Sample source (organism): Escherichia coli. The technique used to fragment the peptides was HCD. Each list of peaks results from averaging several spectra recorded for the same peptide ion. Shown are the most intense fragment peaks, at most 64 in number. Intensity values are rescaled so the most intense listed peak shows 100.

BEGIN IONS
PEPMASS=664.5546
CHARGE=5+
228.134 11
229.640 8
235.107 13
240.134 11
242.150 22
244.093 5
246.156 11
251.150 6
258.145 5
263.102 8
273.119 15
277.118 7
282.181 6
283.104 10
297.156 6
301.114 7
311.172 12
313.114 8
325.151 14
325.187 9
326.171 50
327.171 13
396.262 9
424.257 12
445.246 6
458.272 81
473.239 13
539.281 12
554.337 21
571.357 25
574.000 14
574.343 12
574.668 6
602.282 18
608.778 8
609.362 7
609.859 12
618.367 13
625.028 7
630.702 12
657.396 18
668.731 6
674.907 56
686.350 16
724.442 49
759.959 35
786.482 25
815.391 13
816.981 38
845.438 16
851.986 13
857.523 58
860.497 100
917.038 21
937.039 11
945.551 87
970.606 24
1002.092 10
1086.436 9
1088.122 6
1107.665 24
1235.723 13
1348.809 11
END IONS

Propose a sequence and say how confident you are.
VNPIDFENSEGNLGLSNAVLQHLASKLPVSR, very strong

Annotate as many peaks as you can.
{"458.272": "y4", "229.640": "y4 2+", "571.357": "y5 +L", "786.482": "y7 +SK", "857.523": "y8 +A", "970.606": "y9 +L", "1107.665": "y10 +H", "554.337": "y10 2+", "1235.723": "y11 +Q", "618.367": "y11 2+", "1348.809": "y12 +L", "674.907": "y12 2+", "724.442": "y13 2+ +V", "759.959": "y14 2+ +A", "816.981": "y15 2+ +N", "860.497": "y16 2+ +S", "574.000": "y16 3+", "917.038": "y17 2+ +L", "945.551": "y18 2+ +G", "630.702": "y18 3+", "1002.092": "y19 2+ +L", "311.172": "b3 +VNP", "424.257": "b4 +I", "539.281": "b5 +D", "686.350": "b6 +F", "815.391": "b7 +E", "609.362": "y11-H2O 2+", "851.986": "y16-NH3 2+", "937.039": "y18-NH3 2+", "396.262": "a4", "228.134": "internal NL", "235.107": "internal DF-CO", "240.134": "internal GLS-H2O", "242.150": "internal LQ", "244.093": "internal EN", "251.150": "internal HL", "258.145": "internal GLS", "263.102": "internal DF", "273.119": "internal SNA", "277.118": "internal FE", "283.104": "internal EGN-H2O", "301.114": "internal EGN", "325.187": "internal NPI", "326.171": "internal PID", "473.239": "internal PIDF", "602.282": "internal PIDFE", "327.171": "internal PID iso1", "574.343": "y16 3+ iso1", "574.668": "y16 3+ iso2"}